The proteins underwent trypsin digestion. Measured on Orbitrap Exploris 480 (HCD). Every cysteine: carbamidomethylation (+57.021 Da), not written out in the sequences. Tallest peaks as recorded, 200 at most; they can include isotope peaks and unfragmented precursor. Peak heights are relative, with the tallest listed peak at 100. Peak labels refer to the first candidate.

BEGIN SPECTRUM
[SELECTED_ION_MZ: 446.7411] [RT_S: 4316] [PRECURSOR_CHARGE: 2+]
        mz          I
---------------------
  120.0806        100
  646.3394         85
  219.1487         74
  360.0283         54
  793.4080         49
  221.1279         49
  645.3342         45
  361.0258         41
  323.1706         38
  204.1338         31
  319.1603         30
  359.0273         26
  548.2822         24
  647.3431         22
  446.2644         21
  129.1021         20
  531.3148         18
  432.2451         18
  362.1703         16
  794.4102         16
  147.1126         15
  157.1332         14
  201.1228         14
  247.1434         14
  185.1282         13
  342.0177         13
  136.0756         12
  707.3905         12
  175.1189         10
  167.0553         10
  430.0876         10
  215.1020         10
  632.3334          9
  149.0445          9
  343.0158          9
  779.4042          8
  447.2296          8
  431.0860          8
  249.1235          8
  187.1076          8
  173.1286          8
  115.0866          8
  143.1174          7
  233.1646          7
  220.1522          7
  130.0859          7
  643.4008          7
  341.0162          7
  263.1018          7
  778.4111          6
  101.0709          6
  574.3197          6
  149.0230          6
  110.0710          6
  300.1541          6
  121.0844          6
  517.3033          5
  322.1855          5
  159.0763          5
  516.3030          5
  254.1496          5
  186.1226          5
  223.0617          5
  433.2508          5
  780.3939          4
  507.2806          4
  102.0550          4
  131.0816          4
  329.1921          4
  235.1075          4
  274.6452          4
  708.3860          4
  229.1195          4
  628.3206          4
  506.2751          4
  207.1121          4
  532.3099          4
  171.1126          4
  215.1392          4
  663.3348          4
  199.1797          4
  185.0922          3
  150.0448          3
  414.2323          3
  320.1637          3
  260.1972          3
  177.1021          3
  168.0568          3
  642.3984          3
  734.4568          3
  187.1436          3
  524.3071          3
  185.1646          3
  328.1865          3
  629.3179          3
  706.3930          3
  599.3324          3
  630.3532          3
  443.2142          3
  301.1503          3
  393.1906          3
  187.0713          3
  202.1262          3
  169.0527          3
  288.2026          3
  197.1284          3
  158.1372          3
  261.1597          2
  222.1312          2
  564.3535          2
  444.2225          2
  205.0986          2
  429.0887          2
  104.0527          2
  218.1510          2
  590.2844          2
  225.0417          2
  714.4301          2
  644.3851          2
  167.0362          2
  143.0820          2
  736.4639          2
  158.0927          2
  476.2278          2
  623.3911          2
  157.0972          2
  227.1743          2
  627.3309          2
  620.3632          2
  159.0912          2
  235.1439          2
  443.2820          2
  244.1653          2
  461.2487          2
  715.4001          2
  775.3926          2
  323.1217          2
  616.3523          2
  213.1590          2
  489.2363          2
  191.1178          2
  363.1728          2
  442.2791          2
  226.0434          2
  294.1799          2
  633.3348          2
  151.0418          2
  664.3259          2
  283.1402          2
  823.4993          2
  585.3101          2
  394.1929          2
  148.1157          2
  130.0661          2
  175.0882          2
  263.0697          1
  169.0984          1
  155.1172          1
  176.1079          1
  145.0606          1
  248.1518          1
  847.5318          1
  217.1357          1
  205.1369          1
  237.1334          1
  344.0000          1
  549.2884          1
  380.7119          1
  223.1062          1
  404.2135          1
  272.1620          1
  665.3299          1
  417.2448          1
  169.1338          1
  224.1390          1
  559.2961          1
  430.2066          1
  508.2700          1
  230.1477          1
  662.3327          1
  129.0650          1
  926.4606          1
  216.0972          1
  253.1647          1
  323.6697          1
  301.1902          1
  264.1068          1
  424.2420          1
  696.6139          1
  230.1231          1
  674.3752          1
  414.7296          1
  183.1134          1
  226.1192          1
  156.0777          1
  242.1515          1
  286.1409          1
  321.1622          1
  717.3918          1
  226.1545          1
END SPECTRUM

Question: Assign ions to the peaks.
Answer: y1 = 147.1126 | y2 = 204.1338 | y3 = 319.1603 | y4 = 432.2451 | y5 = 531.3148 | y6 = 646.3394 | y7 = 793.4080 | b2 = 247.1434 | b3 = 362.1703 | b5 = 574.3197 | y1-18 = 129.1021 | y1-17 = 130.0859 | y2-18 = 186.1226 | y2-17 = 187.1076 | y3-18 = 301.1503 | y4-18 = 414.2323 | y7-18 = 775.3926 | a2 = 219.1487 | internal-VI-28 = 185.1646 | internal-ID-28 = 201.1228 | internal-VI = 213.1590 | internal-DV = 215.1020 | internal-ID = 229.1195 | internal-FD-28 = 235.1075 | internal-FD = 263.1018 | internal-IDG = 286.1409 | internal-DVI = 328.1865 | internal-DVID = 443.2142 | imm(F) = 120.0806 | imm(F)+i = 121.0844 | y1+i = 148.1157 | internal-ID-28+i = 202.1262 | y2+i = 205.1369 | a2+i = 220.1522 | internal-ID+i = 230.1231 | internal-FD+i = 264.1068 | y3+i = 320.1637 | b3+i = 363.1728 | y4+i = 433.2508 | y6+i = 647.3431 | y7+i = 794.4102

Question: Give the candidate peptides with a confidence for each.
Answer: VFDVIDGK (secure, 99%)
Probable co-eluting peptide: LASIIAM[Oxidation]R, charge 2, m/z 445.76; its peaks: y1 = 175.1189 | b2 = 185.1282 | b3 = 272.1620 | y3 = 393.1906 | y4 = 506.2751 | y6 = 706.3930